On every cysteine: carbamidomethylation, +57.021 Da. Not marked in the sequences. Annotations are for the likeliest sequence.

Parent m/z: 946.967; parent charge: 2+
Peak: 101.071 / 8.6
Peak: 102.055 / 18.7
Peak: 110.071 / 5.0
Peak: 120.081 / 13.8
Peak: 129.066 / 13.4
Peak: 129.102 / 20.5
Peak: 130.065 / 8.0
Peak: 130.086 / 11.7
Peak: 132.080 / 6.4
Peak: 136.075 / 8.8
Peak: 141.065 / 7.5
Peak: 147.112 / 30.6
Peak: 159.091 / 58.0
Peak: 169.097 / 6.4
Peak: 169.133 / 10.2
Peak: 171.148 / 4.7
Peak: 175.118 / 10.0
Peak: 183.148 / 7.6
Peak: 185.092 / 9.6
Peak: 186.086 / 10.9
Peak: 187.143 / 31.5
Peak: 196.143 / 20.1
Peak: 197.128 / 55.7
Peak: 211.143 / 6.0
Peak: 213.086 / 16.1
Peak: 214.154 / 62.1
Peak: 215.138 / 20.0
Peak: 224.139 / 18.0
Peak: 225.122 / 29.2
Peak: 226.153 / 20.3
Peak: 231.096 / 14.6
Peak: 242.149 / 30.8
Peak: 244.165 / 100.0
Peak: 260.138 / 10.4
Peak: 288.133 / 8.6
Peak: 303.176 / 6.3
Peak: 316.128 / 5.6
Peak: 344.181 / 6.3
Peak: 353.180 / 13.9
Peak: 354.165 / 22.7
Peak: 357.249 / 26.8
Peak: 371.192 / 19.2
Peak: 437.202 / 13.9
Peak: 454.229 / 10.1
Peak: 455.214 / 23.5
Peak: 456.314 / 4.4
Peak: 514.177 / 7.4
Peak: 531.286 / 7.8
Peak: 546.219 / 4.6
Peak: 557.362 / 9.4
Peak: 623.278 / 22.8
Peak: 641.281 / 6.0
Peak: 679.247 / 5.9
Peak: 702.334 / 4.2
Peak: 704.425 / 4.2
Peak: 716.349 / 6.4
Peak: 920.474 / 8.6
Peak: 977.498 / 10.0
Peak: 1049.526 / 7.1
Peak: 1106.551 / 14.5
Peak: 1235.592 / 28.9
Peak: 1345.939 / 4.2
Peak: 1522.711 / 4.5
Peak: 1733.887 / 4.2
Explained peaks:
147.112,y1
244.165,y2
357.249,y3
456.314,y4
557.362,y5
704.425,y6
1106.551,y10
1235.592,y11
1522.711,y13
242.149,b2
371.192,b3
129.102,y1-H2O
130.086,y1-NH3
226.153,y2-H2O
702.334,y12-H2O²⁺
224.139,b2-H2O
225.122,b2-NH3
353.180,b3-H2O
354.165,b3-NH3
454.229,b4-H2O
455.214,b4-NH3
641.281,b5-NH3
101.071,a1
214.154,a2
183.148,LP-CO internal
211.143,LP internal
213.086,ET-H2O internal
231.096,ET internal
260.138,TW-CO internal
288.133,TW internal
316.128,WE internal
344.181,LET internal
546.219,ETWE internal
102.055,Imm-E
120.081,Imm-F
159.091,Imm-W
Top hit: QLETWEEDGTFTVLPK, very strong
Mods: none; Elemental formula: C86H129N19O29; Calculated mass: 1891.9204 Da; Cleavages seen: 10 of 15; Neutral mass: 1891.919 Da; Order taken from the database: Q1-L2, T4-W5, E7-T10

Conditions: Protease for the digest: trypsin. MS instrument: Q Exactive. These are deconvoluted peaks, so an ion of higher charge, the precursor included, can appear at its 1+ m/z.